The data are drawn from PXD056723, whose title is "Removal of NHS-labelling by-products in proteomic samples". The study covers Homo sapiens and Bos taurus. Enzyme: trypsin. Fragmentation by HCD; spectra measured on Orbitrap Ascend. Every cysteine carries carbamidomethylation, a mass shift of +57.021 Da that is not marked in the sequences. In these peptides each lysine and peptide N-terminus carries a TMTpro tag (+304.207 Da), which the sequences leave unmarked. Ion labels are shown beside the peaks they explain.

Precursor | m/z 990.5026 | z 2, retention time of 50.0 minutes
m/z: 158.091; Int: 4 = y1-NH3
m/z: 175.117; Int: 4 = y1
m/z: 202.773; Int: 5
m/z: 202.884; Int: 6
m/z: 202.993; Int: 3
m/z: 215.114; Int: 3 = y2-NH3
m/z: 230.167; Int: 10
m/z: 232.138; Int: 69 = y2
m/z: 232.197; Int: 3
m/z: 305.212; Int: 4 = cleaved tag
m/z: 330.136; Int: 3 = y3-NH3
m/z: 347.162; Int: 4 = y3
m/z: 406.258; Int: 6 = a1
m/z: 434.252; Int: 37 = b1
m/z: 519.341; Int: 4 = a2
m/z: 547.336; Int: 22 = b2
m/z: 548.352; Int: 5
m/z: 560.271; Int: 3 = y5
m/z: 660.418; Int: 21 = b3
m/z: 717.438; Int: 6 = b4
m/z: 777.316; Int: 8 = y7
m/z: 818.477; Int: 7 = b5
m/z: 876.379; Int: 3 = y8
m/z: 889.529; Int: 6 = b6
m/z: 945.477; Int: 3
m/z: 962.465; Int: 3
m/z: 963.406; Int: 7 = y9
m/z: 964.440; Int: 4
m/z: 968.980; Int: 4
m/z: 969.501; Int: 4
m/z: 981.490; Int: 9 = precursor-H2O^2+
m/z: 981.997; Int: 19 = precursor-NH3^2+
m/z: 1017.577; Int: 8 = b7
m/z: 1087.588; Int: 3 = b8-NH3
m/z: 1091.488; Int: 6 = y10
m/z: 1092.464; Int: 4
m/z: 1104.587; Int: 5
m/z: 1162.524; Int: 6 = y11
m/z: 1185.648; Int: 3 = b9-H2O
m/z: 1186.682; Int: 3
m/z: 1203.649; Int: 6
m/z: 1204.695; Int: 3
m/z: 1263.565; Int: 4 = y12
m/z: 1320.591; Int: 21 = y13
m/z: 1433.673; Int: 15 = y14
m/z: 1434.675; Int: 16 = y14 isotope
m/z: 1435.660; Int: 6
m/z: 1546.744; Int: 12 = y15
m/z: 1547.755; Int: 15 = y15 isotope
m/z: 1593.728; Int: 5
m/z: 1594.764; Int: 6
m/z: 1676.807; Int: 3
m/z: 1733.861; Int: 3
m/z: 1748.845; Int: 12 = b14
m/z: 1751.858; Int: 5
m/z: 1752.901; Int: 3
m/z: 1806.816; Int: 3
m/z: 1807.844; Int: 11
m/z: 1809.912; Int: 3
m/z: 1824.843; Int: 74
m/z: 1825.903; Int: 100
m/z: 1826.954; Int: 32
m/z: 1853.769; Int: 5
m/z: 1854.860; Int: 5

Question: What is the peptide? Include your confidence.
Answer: EILGTAQSVGCNVDGR (almost certain, 99%)

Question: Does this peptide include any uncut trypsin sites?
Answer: Zero missed sites.

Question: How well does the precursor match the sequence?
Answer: The calculated m/z equals 990.5106; accordingly, the error equals -8.1 ppm.

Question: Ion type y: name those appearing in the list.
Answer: y1, y2, y3, y5, y7, y8, y9, y10, y11, y12, y13, y14 and y15.